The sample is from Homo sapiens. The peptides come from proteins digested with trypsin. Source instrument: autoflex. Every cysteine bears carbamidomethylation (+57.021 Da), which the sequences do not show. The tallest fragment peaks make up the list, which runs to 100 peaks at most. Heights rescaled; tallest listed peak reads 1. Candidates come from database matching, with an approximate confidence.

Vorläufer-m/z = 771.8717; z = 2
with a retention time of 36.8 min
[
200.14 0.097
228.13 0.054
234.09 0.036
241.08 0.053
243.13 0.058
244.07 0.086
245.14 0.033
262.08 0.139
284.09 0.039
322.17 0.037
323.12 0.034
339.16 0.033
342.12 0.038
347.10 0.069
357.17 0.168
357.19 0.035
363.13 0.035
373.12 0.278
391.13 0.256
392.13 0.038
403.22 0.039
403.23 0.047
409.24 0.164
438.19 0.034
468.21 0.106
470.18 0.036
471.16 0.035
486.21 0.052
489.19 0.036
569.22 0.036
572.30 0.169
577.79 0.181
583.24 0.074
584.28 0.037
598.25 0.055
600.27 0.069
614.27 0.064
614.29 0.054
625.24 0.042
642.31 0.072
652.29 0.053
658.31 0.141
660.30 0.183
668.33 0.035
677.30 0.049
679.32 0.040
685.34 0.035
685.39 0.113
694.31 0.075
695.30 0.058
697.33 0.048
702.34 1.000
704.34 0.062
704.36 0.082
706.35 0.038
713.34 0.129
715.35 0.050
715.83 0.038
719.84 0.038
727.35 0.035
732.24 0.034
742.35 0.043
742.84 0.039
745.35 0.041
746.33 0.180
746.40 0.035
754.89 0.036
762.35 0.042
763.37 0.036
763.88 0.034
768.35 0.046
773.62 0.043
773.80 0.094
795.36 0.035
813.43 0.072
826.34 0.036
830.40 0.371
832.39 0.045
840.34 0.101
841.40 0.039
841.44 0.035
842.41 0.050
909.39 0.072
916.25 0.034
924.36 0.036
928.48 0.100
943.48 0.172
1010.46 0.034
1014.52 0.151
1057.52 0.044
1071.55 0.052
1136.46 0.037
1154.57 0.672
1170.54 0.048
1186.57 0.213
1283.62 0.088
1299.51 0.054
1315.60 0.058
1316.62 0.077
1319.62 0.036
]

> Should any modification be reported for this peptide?
Yes: deamidation on N4.

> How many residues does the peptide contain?
Number of residues: 14.

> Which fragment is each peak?
403.23 [y3+ +LDR]; 702.34 [y6+ +PSD]; 830.40 [y7+ +Q]; 943.48 [y8+ +L]; 1014.52 [y9+ +A]; 1071.55 [y10+ +G]; 1186.57 [y11+ +N[+0.9840]]; 1315.60 [y12+ +E]; 658.31 [y12++]; 228.13 [b2+ +NL]; 357.17 [b3+ +E]; 600.27 [b6+ +N[+0.9840]GA]; 713.34 [b7+ +L]; 841.40 [b8+ +Q]; 706.35 [y13-NH3++]; 583.24 [b6-NH3+]; 200.14 [a2+]; 763.37 [parent-NH3++]

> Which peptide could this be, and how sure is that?
NLEN[+0.9840]GALQPSDLDR (0.99)

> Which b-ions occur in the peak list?
b2, b3, b6, b7 and b8.

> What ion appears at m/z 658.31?
Ion y12++ is the peak at m/z 658.31: the last 12 residues (ENGALQPSDLDR), charge 2+.

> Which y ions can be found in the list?
y3, y6, y7, y8, y9, y10, y11 and y12.